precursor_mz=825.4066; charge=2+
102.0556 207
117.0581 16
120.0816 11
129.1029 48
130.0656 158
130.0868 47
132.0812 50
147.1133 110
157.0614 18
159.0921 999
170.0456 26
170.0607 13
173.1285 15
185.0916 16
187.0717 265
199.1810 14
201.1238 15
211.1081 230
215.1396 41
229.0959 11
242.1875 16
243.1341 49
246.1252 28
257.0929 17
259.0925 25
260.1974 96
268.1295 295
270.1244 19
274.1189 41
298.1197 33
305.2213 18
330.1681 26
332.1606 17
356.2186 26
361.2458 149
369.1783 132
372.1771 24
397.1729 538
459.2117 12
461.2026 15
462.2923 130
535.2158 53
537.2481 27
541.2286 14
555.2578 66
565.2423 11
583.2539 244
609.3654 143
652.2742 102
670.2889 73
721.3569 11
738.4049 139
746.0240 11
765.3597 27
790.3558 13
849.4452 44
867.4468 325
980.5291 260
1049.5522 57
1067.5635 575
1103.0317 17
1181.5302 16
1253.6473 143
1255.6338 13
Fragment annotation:
159.09: imm. W
1067.56: y9
397.17: b4
867.45: y7
268.13: b3
187.07: int. GE
980.53: y8
583.25: b5
211.11: b2
102.06: imm. E
361.25: y3
609.37: y5
1253.65: y10
738.40: y6
369.18: a4
462.29: y4
147.11: y1
652.27: b6-H2O
260.20: y2
670.29: b6
555.26: a5
1049.55: y9-H2O
243.13: int. LE
129.10: y1-H2O
130.09: y1-NH3
849.45: y7-H2O
215.14: int. TL
274.12: int. WS
246.13: int. WS-CO
765.36: b7-H2O
330.17: int. SLE
259.09: int. EE
372.18: int. LEE
242.19: y2-H2O
201.12: int. SL
173.13: int. SL-CO
459.21: int. SLEE
565.24: b5-H2O
120.08: imm. F
Peptide call: LN[-17.0265]GEWSLEEFTTLK
Posterior probability: 0.75
Close rivals: something unlisted (prob. 0.25)
Precursor neutral mass: 1648.799 Da

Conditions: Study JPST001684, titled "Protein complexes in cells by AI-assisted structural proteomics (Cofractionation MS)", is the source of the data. Biological source: Bacillus subtilis subsp. subtilis str. 168. The sample: strain: 168. Digestion was done with trypsin. Source instrument: Q Exactive.